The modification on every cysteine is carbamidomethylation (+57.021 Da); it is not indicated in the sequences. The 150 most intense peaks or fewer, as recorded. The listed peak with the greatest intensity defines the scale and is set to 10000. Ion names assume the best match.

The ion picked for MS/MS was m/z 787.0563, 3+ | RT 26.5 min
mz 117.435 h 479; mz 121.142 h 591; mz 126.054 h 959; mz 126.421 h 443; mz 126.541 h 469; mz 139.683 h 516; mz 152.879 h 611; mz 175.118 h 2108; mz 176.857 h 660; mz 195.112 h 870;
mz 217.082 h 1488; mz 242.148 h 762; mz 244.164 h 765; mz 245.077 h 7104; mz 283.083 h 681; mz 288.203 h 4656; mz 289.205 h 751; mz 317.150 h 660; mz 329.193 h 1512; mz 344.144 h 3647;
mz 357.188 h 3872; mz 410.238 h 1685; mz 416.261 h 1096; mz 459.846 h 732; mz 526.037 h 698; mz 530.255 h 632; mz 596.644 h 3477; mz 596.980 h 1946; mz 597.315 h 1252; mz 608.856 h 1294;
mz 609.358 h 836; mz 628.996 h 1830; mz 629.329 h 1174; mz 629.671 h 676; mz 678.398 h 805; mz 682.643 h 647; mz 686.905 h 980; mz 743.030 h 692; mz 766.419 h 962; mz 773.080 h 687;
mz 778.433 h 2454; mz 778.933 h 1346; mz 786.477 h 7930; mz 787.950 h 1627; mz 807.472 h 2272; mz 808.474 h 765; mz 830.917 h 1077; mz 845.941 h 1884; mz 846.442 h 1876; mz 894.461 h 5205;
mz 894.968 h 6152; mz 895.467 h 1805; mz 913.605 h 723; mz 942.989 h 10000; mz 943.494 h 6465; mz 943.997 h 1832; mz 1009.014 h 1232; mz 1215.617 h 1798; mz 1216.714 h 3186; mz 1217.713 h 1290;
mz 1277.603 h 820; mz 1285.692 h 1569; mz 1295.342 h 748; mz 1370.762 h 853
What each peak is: y2 (244.164), y10 (1215.617), y14++ (845.941), y15++ (894.461), y16++ (942.989), b2 (245.077), b3 (344.144), a2 (217.082), y14++ M+1 (846.442), y15++ M+1 (894.968), y15++ M+2 (895.467), y16++ M+1 (943.494), y16++ M+2 (943.997)
Proposed peptides:
* DEVMPPPLQHPQTDRLTCPK (0.90)
Monoisotopic mass: 2358.1460 Da
Precursor mass error: +0.4 ppm
Matched intensity: 41%
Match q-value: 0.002
Taxon: Homo sapiens
Measured neutral mass: 2358.147 Da
Order taken from the database: D1-E2, P7-H10, P11-C18, P19-K20

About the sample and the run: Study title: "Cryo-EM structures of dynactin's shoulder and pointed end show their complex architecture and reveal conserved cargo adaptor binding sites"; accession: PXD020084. The sample is from Homo sapiens. Sample details: run type: fraction series; material: purified dynactin complex from brain; treatment: BS3 crosslinking; dose: 1.5 mM BS3; time: 2 hours crosslinking at 4 °C; extract: peptide size exclusion crosslink enrichment; fraction: SEC fraction 10. Digested with trypsin. MS used: Orbitrap Fusion Lumos.